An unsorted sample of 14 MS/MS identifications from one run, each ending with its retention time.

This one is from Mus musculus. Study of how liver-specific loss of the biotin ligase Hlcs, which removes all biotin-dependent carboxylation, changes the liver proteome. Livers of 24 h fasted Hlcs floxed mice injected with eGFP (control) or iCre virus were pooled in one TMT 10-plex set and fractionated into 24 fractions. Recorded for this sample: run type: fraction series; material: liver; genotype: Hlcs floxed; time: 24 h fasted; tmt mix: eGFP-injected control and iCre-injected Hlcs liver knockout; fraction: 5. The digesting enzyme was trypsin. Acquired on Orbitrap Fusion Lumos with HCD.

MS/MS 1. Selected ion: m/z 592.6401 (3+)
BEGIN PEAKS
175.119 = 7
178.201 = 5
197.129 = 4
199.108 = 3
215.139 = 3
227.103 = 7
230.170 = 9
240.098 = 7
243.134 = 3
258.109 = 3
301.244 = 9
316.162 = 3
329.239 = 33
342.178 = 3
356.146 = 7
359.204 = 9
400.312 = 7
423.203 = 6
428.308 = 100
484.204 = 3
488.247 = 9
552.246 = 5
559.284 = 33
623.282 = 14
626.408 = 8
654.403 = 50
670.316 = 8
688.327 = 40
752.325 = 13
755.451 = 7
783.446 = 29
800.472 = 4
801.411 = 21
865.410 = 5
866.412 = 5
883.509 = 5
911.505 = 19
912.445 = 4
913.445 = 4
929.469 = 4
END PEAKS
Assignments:
- y1 +R, 175.119
- y3 +TM(+15.99), 423.203
- y4 +E, 552.246
- y5 +A, 623.282
- y6 +E, 752.325
- y7 +L, 865.410
- b1 +(+229.16)-V, 329.239
- b2 +V, 428.308
- b4 +PE, 654.403
- b5 +E, 783.446
- b6 +Q, 911.505
- y3-CH4SO, 359.204
- y4-CH4SO, 488.247
- y5-CH4SO, 559.284
- y6-CH4SO, 688.327
- y7-CH4SO, 801.411
- y8-CH4SO, 929.469
- a1, 301.244
- a2, 400.312
- a4, 626.408
- a5, 755.451
- a6, 883.509
- internal VP, 197.129
- internal PE-CO, 199.108
- internal LE-CO, 215.139
- internal PE, 227.103
- internal EQ-H2O, 240.098
- internal LE, 243.134
- internal EQ, 258.109
- internal PEE, 356.146
- internal PEEQ, 484.204
- intact tag, 230.170
- y7 isotope, 866.412
Candidate peptides:
1. (+229.16)-VVPEEQLEAETM(+15.99)R (prob. 0.99)
tR = 51.0 min

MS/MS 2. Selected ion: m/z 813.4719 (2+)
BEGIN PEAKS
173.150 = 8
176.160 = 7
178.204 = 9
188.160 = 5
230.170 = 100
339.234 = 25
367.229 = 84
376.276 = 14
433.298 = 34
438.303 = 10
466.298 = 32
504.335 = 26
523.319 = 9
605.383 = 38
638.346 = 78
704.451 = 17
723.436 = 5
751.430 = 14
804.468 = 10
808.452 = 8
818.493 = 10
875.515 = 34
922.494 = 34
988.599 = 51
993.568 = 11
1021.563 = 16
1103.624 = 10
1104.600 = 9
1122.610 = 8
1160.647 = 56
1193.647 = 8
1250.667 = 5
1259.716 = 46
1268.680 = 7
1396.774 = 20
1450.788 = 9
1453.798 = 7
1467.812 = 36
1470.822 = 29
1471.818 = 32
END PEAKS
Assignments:
- y1 +K(+229.16), 376.276
- y2 +G, 433.298
- y3 +A, 504.335
- y4 +T, 605.383
- y5 +V, 704.451
- y6 +N, 818.493
- y7 +G, 875.515
- y8 +L, 988.599
- y9 +D, 1103.624
- y10 +G, 1160.647
- y11 +V, 1259.716
- b1 +(+229.16)-H, 367.229
- b2 +V, 466.298
- b3 +G, 523.319
- b4 +D, 638.346
- b5 +L, 751.430
- b6 +G, 808.452
- b7 +N, 922.494
- b8 +V, 1021.563
- b9 +T, 1122.610
- b10 +A, 1193.647
- b11 +G, 1250.667
- b9-H2O, 1104.600
- a1, 339.234
- a2, 438.303
- a5, 723.436
- a8, 993.568
- prec-H2O++, 804.468
- intact tag, 230.170
Candidate peptides:
1. (+229.16)-HVGDLGNVTAGK(+229.16) (prob. 0.99)
tR = 42.4 min

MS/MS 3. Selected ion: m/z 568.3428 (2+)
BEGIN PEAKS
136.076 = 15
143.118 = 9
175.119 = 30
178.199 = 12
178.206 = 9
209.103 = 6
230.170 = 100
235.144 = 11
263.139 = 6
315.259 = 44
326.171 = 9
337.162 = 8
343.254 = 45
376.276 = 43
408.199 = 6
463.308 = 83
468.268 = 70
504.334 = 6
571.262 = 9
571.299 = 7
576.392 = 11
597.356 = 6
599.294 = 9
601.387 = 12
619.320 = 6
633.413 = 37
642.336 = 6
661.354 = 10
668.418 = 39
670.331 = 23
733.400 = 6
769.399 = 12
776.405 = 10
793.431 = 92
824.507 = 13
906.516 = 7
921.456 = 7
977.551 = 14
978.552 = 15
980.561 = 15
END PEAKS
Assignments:
- y1 +R, 175.119
- y4 +VGH, 468.268
- y7 +PLD, 793.431
- b1 +(+229.16)-I, 343.254
- b4 +PLD, 668.418
- b6 +VG, 824.507
- y7-NH3, 776.405
- a1, 315.259
- internal PLD, 326.171
- internal PLDVGH, 619.320
- intact tag, 230.170
Candidate peptides:
1. (+229.16)-IPLDVGHR (prob. 0.98)
tR = 43.8 min

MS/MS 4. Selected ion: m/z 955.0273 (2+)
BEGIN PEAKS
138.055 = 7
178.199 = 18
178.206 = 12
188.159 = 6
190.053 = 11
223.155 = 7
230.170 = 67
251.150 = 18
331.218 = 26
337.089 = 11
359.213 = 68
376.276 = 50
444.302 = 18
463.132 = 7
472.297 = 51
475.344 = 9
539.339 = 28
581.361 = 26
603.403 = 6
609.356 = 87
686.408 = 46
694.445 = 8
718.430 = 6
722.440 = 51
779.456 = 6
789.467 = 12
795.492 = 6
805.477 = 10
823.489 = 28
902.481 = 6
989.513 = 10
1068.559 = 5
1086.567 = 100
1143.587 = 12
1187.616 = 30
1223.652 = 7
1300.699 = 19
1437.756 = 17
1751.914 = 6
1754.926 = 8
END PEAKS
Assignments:
- y1 +K(+229.16), 376.276
- y2 +Y, 539.339
- y3 +F, 686.408
- y5 +TD, 902.481
- y6 +S, 989.513
- y7 +P, 1086.567
- y8 +T, 1187.616
- y9 +L, 1300.699
- y10 +H, 1437.756
- b1 +(+229.16)-E, 359.213
- b2 +I, 472.297
- b3 +H, 609.356
- b4 +L, 722.440
- b5 +T, 823.489
- b9, 1223.652
- y7-H2O, 1068.559
- b5-H2O, 805.477
- a1, 331.218
- a2, 444.302
- a3, 581.361
- a4, 694.445
- a5, 795.492
- internal IH-CO, 223.155
- internal IH, 251.150
- intact tag, 230.170
Candidate peptides:
1. (+229.16)-EIHLTPSTDFYK(+229.16) (prob. 0.99)
tR = 57.7 min

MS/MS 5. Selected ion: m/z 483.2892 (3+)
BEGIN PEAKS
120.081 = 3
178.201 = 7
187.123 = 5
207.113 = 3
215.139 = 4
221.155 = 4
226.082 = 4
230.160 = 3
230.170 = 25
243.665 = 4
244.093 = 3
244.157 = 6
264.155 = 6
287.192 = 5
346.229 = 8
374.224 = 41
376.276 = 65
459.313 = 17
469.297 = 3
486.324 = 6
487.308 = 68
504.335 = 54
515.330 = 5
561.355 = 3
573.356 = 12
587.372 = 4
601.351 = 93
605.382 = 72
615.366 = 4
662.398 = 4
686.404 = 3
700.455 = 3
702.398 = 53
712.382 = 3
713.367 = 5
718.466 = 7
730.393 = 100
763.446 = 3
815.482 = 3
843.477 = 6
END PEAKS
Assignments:
- y1 +K(+229.16), 376.276
- y2 +Q, 504.335
- y3 +T, 605.382
- y4 +L, 718.466
- b1 +(+229.16)-G, 287.192
- b2 +S, 374.224
- b3 +I, 487.308
- b4 +N, 601.351
- b5 +E, 730.393
- b6 +L, 843.477
- y2-H2O, 486.324
- y2-NH3++, 244.157
- y3-H2O, 587.372
- y4-H2O, 700.455
- b3-H2O, 469.297
- b5-H2O, 712.382
- b5-NH3, 713.367
- a2, 346.229
- a3, 459.313
- a4, 573.356
- a5, 702.398
- a6, 815.482
- internal LT, 215.139
- internal NE-H2O, 226.082
- internal NE, 244.093
- intact tag, 230.170
Candidate peptides:
1. (+229.16)-GSINELTQK(+229.16) (prob. 0.99)
tR = 47.7 min

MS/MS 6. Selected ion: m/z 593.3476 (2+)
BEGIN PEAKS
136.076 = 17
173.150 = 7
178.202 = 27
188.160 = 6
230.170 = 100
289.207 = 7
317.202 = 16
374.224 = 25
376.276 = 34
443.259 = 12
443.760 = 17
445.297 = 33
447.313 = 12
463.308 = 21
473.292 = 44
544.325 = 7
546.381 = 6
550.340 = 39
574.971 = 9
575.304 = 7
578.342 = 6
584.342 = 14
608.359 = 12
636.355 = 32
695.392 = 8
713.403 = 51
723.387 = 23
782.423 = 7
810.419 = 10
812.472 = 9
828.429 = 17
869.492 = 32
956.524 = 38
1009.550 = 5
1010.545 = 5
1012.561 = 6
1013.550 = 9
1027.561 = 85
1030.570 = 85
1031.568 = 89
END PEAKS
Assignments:
- y1 +K(+229.16), 376.276
- y2 +S, 463.308
- y3 +S, 550.340
- y4 +Y, 713.403
- y5 +V, 812.472
- y6 +G, 869.492
- b1 +(+229.16)-S, 317.202
- b2 +G, 374.224
- b3 +V, 473.292
- b4 +Y, 636.355
- b5 +S, 723.387
- b6 +S, 810.419
- y4-H2O, 695.392
- a1, 289.207
- a3, 445.297
- a4, 608.359
- a6, 782.423
- prec-H2O++, 584.342
- imm(Y), 136.076
- intact tag, 230.170
Candidate peptides:
1. (+229.16)-SGVYSSK(+229.16) (prob. 0.99)
tR = 28.8 min

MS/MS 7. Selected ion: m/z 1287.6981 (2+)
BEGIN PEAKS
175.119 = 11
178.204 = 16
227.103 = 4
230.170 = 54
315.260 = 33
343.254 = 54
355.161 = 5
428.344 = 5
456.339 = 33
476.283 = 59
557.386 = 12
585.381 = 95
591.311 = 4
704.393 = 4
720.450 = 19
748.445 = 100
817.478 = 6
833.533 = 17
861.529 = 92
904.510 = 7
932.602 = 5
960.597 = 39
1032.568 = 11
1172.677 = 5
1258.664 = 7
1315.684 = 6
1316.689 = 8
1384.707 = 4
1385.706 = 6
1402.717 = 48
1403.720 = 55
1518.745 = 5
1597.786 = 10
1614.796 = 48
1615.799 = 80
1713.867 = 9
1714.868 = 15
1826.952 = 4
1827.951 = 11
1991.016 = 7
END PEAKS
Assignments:
- y1 +R, 175.119
- y4 +TSL, 476.283
- y5 +D, 591.311
- y6 +L, 704.393
- y7 +L, 817.478
- y8 +S, 904.510
- y9 +Q, 1032.568
- y11 +PE, 1258.664
- y12 +G, 1315.684
- y13 +S, 1402.717
- y15 +PD, 1614.796
- y16 +V, 1713.867
- y17 +L, 1826.952
- b1 +(+229.16)-I, 343.254
- b2 +I, 456.339
- b3 +E, 585.381
- b4 +Y, 748.445
- b5 +L, 861.529
- b6 +V, 960.597
- b8 +PD, 1172.677
- y13-H2O, 1384.707
- a1, 315.260
- a2, 428.344
- a3, 557.386
- a4, 720.450
- a5, 833.533
- a6, 932.602
- internal PE, 227.103
- internal PEQ, 355.161
- intact tag, 230.170
- y12 isotope, 1316.689
- y13-H2O isotope, 1385.706
- y13 isotope, 1403.720
- y15 isotope, 1615.799
- y16 isotope, 1714.868
Candidate peptides:
1. (+229.16)-IIEYLVPDSGPEQSLLDTSLR (prob. 0.99)
tR = 76.2 min

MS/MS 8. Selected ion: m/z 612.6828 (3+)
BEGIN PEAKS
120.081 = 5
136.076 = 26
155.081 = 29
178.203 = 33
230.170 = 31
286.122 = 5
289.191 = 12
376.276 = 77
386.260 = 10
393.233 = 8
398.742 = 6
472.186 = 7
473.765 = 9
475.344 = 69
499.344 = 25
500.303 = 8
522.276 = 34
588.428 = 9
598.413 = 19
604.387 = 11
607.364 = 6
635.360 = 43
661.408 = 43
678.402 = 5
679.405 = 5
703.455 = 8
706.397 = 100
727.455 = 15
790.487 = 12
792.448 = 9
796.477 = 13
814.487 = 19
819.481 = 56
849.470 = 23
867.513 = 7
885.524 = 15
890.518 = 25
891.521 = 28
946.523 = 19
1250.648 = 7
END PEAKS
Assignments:
- y1 +K(+229.16), 376.276
- y2 +V, 475.344
- y3 +E, 604.387
- y4 +G, 661.408
- y5 +M, 792.448
- y6 +G, 849.470
- y7 +P, 946.523
- y7++, 473.765
- b1 +(+229.16)-Y, 393.233
- b2 +E, 522.276
- b3 +I, 635.360
- b4 +A, 706.397
- b5 +L, 819.481
- b6 +A, 890.518
- a3, 607.364
- a4, 678.402
- internal PG, 155.081
- internal PGM, 286.122
- internal PGMGE, 472.186
- imm(Y), 136.076
- intact tag, 230.170
- b6 isotope, 891.521
Candidate peptides:
1. (+229.16)-YEIALAPGMGEVK(+229.16) (prob. 0.99)
tR = 63.2 min

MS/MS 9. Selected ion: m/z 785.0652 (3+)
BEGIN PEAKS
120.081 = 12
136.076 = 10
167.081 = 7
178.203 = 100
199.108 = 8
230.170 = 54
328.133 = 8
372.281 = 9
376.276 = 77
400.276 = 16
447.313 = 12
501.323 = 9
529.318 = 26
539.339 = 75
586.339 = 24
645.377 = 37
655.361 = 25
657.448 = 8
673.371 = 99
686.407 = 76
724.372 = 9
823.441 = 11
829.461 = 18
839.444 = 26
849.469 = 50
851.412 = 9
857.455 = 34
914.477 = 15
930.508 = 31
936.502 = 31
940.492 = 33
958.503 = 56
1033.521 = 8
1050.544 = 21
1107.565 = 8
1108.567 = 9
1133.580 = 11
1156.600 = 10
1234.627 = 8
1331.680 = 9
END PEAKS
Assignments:
- y1 +K(+229.16), 376.276
- y2 +Y, 539.339
- y3 +F, 686.407
- y4 +Y, 849.469
- y5 +S, 936.502
- y6 +N, 1050.544
- b2 +(+229.16)-GL, 400.276
- b3 +E, 529.318
- b4 +G, 586.339
- b5 +S, 673.371
- b7 +PS, 857.455
- b8 +T, 958.503
- b10 +PT, 1156.600
- y6-NH3, 1033.521
- y7-CH4SO, 1133.580
- y8-CH4SO, 1234.627
- y9-CH4SO, 1331.680
- b5-H2O, 655.361
- b7-H2O, 839.444
- b8-H2O, 940.492
- a2, 372.281
- a3, 501.323
- a5, 645.377
- a7, 829.461
- a8, 930.508
- internal TP, 199.108
- imm(F), 120.081
- imm(Y), 136.076
- intact tag, 230.170
Candidate peptides:
1. (+229.16)-GLEGSPSTPTM(+15.99)NSYFYK(+229.16) (prob. 0.99)
tR = 57.2 min

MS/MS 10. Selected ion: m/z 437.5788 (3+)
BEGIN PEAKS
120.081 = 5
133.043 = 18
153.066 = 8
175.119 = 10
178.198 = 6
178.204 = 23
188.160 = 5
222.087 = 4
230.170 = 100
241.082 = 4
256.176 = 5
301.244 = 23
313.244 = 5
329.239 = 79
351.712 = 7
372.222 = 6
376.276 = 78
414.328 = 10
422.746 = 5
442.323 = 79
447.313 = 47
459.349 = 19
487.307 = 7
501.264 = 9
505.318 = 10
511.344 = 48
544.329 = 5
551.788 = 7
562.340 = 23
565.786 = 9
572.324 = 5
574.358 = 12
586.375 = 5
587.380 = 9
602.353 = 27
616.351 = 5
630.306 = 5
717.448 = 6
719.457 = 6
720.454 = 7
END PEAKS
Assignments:
- y1 +K(+229.16), 376.276
- y2 +A, 447.313
- y3 +D, 562.340
- b1 +(+229.16)-V, 329.239
- b2 +L, 442.323
- b3 +C(+57.02), 602.353
- y3-H2O, 544.329
- a1, 301.244
- a2, 414.328
- a3, 574.358
- imm(C(cam)), 133.043
- intact tag, 230.170
Candidate peptides:
1. (+229.16)-VLC(+57.02)M(+15.99)DAK(+229.16) (prob. 0.99)
tR = 38.4 min

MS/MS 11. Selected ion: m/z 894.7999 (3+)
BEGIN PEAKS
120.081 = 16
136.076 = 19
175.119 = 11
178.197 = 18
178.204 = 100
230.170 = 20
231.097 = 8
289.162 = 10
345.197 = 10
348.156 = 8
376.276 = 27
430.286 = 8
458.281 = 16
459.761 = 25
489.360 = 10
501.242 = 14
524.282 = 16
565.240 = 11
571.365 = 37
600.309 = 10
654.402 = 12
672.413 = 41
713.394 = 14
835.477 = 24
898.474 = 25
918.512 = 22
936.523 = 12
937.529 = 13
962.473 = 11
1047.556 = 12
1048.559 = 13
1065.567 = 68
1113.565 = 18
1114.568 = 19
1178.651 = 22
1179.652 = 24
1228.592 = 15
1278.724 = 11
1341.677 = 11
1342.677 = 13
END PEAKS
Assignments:
- y1 +R, 175.119
- y2 +N, 289.162
- y4 +EM(+15.99), 565.240
- y8, 962.473
- b1 +(+229.16)-D, 345.197
- b2 +I, 458.281
- b3 +L, 571.365
- b4 +T, 672.413
- b5 +Y, 835.477
- b6 +T, 936.523
- b7 +E, 1065.567
- b8 +L, 1178.651
- y4-CH4SO, 501.242
- y5-CH4SO, 600.309
- y6-CH4SO, 713.394
- y8-CH4SO, 898.474
- y10-CH4SO, 1113.565
- y11-CH4SO, 1228.592
- y12-CH4SO, 1341.677
- b4-H2O, 654.402
- b6-H2O, 918.512
- b7-H2O, 1047.556
- a2, 430.286
- internal TE, 231.097
- imm(Y), 136.076
- intact tag, 230.170
- b6 isotope, 937.529
- b7-H2O isotope, 1048.559
- y10-CH4SO isotope, 1114.568
- b8 isotope, 1179.652
- y12-CH4SO isotope, 1342.677
Candidate peptides:
1. (+229.16)-DILTYTELVLDSQGQLVEM(+15.99)NR (prob. 0.99)
tR = 78.8 min

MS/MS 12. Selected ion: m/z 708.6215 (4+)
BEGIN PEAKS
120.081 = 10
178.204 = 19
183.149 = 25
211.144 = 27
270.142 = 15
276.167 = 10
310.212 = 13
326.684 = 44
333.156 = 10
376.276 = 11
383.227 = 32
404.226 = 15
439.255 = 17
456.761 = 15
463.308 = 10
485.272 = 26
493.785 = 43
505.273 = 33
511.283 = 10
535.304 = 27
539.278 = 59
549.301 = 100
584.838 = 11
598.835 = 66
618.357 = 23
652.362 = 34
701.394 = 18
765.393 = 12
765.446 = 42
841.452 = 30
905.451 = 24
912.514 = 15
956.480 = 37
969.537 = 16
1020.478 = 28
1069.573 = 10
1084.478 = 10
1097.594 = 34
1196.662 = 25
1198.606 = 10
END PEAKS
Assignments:
- y2 +TR, 276.167
- y3 +Q, 404.226
- y4 +T, 505.273
- y5 +L, 618.357
- y6 +M(+15.99), 765.393
- y9 +DGM(+15.99), 1084.478
- b3 +(+229.16)-DGH, 539.278
- b3++, 270.142
- b4 +L, 652.362
- b4++, 326.684
- b5 +L, 765.446
- b5++, 383.227
- b6 +F, 912.514
- b6++, 456.761
- b7 +G, 969.537
- b7++, 485.272
- b8 +Q, 1097.594
- b8++, 549.301
- b9 +V, 1196.662
- b9++, 598.835
- y6-CH4SO, 701.394
- y8-CH4SO, 905.451
- y9-CH4SO, 1020.478
- a3, 511.283
- internal PL-CO, 183.149
- internal PL, 211.144
- internal VPL, 310.212
- internal FGQ, 333.156
- internal PLVE, 439.255
- imm(F), 120.081
Candidate peptides:
1. (+229.16)-DGHLLFGQVPLVEIDGM(+15.99)M(+15.99)LTQTR (prob. 0.99)
tR = 68.9 min

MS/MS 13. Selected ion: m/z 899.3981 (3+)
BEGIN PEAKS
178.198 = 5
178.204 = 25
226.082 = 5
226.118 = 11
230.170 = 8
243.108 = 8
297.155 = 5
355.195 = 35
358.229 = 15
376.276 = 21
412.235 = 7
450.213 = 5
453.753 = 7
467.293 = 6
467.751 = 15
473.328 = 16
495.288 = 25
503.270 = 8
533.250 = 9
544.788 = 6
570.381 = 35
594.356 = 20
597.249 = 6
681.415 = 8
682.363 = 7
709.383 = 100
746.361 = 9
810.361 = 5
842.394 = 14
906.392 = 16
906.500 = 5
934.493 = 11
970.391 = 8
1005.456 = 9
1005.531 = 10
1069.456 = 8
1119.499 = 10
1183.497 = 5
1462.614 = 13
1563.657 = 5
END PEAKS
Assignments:
- y3 +M(+15.99)QR, 450.213
- y4 +M(+15.99), 597.249
- y6 +NV, 810.361
- y7 +C(+57.02), 970.391
- b1 +(+229.16)-Q, 358.229
- b2 +H, 495.288
- b3 +V, 594.356
- b4 +D, 709.383
- b4++, 355.195
- b6 +PQ, 934.493
- b6++, 467.751
- b7 +A, 1005.531
- b7++, 503.270
- y4-CH4SO, 533.250
- y6-CH4SO, 746.361
- y7-CH4SO, 906.392
- y8-CH4SO, 1069.456
- y9-CH4SO, 1183.497
- b8-H2O++, 544.788
- a2, 467.293
- a6, 906.500
- internal PQ, 226.118
- internal PQA, 297.155
- intact tag, 230.170
Candidate peptides:
1. (+229.16)-QHVDPQATGGNDNYC(+57.02)NVM(+15.99)M(+15.99)QR (prob. 0.99)
tR = 28.4 min

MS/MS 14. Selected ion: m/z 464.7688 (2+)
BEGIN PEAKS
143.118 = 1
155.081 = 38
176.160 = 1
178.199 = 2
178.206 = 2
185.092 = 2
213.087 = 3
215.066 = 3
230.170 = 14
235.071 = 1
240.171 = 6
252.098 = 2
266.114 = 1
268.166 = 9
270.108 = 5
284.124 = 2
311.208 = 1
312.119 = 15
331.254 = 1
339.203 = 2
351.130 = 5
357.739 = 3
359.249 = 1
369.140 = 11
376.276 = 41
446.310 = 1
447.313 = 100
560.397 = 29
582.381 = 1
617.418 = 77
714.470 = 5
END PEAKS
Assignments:
- y1 +K(+229.16), 376.276
- y2 +A, 447.313
- y3 +L, 560.397
- y4 +G, 617.418
- y5 +P, 714.470
- y5++, 357.739
- b2 +(+42.01)-GD, 215.066
- b3 +P, 312.119
- b4 +G, 369.140
- y1-NH3, 359.249
- b4-H2O, 351.130
- a3, 284.124
- internal PG, 155.081
- internal DP-CO, 185.092
- internal DP, 213.087
- internal PGL, 268.166
- internal DPG, 270.108
- internal PGLA, 339.203
- intact tag, 230.170
Candidate peptides:
1. (+42.01)-GDPGLAK(+229.16) (prob. 0.99)
tR = 35.4 min